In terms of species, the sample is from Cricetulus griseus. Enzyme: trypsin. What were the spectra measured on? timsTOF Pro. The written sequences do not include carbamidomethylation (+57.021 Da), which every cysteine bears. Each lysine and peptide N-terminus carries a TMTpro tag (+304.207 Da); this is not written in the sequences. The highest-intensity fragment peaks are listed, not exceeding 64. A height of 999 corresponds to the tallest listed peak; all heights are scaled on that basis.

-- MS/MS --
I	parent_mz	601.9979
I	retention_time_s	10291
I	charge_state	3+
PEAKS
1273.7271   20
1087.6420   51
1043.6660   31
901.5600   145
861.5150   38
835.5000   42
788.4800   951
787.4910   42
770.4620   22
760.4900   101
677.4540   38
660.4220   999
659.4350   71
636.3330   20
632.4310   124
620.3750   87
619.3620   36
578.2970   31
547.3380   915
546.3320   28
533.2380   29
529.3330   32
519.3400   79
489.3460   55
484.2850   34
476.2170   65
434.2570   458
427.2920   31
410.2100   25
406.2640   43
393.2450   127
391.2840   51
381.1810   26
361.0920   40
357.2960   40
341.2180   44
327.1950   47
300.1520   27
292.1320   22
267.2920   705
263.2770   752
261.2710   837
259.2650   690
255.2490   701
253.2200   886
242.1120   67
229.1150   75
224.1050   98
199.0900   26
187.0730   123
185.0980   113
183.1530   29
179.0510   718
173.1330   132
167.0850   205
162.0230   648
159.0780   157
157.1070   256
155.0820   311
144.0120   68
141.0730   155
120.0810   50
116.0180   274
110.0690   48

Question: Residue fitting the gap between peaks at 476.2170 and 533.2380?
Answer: The gap is 57.0210, which matches glycine (G), residue mass 57.0215.

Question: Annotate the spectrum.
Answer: y_1+ 179.05 | internal GPS 242.11 | y_2+ 292.13 | a_1+ 406.26 | b_1+ 434.26 | y_4+ 476.22 | a_2+ 519.34 | b_2-H2O+ 529.33 | y_5+ 533.24 | b_2+ 547.34 | a_3+ 632.43 | b_3+ 660.42 | a_4+ 760.49 | b_4-H2O+ 770.46 | b_4+ 788.48 | b_5+ 901.56 | b_7+ 1087.64

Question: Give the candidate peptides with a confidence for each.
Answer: ELLQLADALGPSIC (very strong, 99%)